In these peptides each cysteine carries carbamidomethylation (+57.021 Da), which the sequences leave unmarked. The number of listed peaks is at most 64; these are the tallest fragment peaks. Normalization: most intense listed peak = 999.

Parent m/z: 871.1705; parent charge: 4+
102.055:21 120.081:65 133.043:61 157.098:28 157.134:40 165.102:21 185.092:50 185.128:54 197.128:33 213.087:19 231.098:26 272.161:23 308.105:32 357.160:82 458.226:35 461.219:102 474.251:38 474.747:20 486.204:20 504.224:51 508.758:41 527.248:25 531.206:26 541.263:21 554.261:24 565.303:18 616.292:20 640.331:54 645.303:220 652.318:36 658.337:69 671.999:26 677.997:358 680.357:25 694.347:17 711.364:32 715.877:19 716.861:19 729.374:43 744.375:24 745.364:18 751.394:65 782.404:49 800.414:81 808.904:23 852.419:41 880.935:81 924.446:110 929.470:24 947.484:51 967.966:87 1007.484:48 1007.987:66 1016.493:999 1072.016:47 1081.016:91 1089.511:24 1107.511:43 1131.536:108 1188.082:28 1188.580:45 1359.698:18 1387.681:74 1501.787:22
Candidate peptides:
1) LASGETVAAFCLTEPSSGSDAASIRTSAVPSPCGK, probability 99%
PTMs: only the fixed ones
Calculated mass: 3480.6501 Da
Neutral mass: 3480.653 Da
Order not shown by the fragments: L1-A2, G4-E5, T6-V7, S23-A28, P30-S31, P32-K35
Fragment assignments:
102.055	Imm-E
120.081	Imm-F
133.043	Imm-C(cam)
157.098	internal PS-CO
157.134	a2+
185.092	internal PS
185.128	b2+
197.128	internal VP
213.087	internal ET-H2O
231.098	internal ET
272.161	b3+
308.105	internal FC
458.226	b5+
461.219	y4+
531.206	internal PSSGSD
541.263	b6-H2O+
640.331	b7-H2O+
645.303	y6+
658.337	b7+
677.997	y21+++
680.357	y13++
711.364	b8-H2O+
715.877	y14++
729.374	b8+
744.375	y7+
751.394	y15++
782.404	b9-H2O+
800.414	b9+
808.904	y16++
852.419	y17++
880.935	y18++
924.446	y19++
929.470	b10-H2O+
947.484	b10+
967.966	y20++
1007.484	y21-H2O++
1007.987	y21-NH3++
1016.493	y21++
1072.016	y22-H2O++
1081.016	y22++
1089.511	b11-H2O+
1107.511	b11+
1131.536	y23++
1188.082	y24++
1188.580	y24++ isotope
1359.698	y13+
1501.787	y15+

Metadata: This sample is of Homo sapiens origin. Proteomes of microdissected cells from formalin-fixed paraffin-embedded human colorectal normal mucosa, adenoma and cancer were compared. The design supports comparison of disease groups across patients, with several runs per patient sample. Conditions of this sample: material: colorectal tissue, microdissected cells (FFPE); clinical group: adenoma. Digestion was done with trypsin. Fragmentation mode: HCD.